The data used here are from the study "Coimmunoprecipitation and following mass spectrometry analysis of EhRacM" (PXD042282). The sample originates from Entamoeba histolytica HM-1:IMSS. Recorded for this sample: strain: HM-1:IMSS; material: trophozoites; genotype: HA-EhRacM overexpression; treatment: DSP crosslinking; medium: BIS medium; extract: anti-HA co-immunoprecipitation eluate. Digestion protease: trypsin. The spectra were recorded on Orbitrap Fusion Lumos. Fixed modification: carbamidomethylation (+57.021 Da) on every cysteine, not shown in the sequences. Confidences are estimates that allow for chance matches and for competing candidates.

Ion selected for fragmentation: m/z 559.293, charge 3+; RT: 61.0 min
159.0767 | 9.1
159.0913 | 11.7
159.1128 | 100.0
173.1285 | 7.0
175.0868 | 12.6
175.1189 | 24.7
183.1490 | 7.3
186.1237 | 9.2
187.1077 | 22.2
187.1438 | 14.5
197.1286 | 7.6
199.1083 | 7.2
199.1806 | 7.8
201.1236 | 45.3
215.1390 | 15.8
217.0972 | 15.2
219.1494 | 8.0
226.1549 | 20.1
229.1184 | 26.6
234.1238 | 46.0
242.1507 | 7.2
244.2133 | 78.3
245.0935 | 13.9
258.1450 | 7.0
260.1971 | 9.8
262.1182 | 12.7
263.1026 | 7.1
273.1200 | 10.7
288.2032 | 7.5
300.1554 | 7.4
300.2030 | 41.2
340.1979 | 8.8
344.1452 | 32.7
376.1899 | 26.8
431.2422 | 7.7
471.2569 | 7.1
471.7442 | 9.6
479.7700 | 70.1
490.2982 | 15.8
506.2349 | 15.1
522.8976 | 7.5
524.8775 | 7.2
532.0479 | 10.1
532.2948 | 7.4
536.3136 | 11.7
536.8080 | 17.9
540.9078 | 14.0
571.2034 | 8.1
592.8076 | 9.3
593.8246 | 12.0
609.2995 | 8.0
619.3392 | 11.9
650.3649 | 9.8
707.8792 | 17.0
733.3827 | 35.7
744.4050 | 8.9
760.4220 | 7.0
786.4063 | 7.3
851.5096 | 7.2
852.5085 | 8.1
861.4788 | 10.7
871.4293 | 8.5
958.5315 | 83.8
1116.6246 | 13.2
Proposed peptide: NFDIDIPKNETLTR
Conf.: very high, 99%
Could also be: none in contention
Modifications: none | Chemical formula: C73H118N20O25 | Intensity explained: 38% | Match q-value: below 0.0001 | Protein: Uncharacterized protein (EHI_182570, C4LV38) | Species: Entamoeba histolytica | Observed mass: 1674.857 Da | Order not fixed by the main ion series: N1-F2, T11-T13
Peak annotations: y1 = 175.1189; y4 = 490.2982; y5 = 619.3392; y6 = 733.3827; y7 = 861.4788; y7++ = 431.2422; y8 = 958.5315; y8++ = 479.7700; y9++ = 536.3136; y10++ = 593.8246; y11++ = 650.3649; y12++ = 707.8792; b2 = 262.1182; y3-H2O++ = 186.1237; y8-NH3++ = 471.2569; b2-NH3 = 245.0935; a2 = 234.1238; internal-PKN = 340.1979; internal-DID = 344.1452